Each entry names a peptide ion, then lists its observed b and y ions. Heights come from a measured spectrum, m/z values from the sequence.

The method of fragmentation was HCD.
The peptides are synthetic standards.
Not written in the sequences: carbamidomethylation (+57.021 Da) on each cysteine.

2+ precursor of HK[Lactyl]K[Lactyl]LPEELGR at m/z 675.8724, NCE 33
(175.119,0.362) y1+
(232.140,0.069) y2+
(338.182,0.582) b2+
(345.224,0.193) y3+
(474.267,0.086) y4+
(538.298,0.142) b3+
(651.382,0.210) b4+
(700.362,0.639) y6+
(813.446,0.467) y7+
(1013.563,1.000) y8+
(1213.679,0.516) y9+

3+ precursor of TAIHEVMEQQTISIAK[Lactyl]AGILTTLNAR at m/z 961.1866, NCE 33
(173.092,0.016) b2+
(175.119,0.087) y1+
(246.156,0.036) y2+
(286.176,0.007) b3+
(360.199,0.077) y3+
(423.235,0.067) b4+
(456.218,0.013) b8++
(473.283,0.082) y4+
(520.247,0.051) b9++
(552.278,0.143) b5+
(574.331,0.141) y5+
(584.277,0.075) b10++
(634.801,0.143) b11++
(651.346,0.209) b6+
(675.378,0.335) y6+
(691.343,0.012) b12++
(734.859,0.038) b13++
(782.387,0.188) b7+
(788.462,0.420) y7+
(826.919,0.017) b15++
(901.547,0.158) y8+
(911.429,0.219) b8+
(958.568,1.000) y9+
(962.496,0.008) b17++
(991.007,0.008) b18++
(1029.605,0.646) y10+
(1039.488,0.219) b9+
(1167.546,0.187) b10+
(1229.721,0.327) y11+
(1268.594,0.111) b11+
(1300.758,0.362) y12+
(1381.678,0.090) b12+
(1413.842,0.067) y13+
(1468.710,0.052) b13+
(1500.874,0.181) y14+
(1581.794,0.016) b14+
(1613.958,0.015) y15+
(1652.831,0.084) b15+
(1715.006,0.012) y16+

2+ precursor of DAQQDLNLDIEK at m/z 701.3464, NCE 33
(147.113,0.553) y1+
(187.071,0.760) b2+
(276.155,0.346) y2+
(315.130,0.395) b3+
(389.239,0.292) y3+
(443.188,0.109) b4+
(504.266,0.441) y4+
(617.350,0.444) y5+
(731.393,0.676) y6+
(844.477,0.525) y7+
(959.504,1.000) y8+
(1087.563,0.515) y9+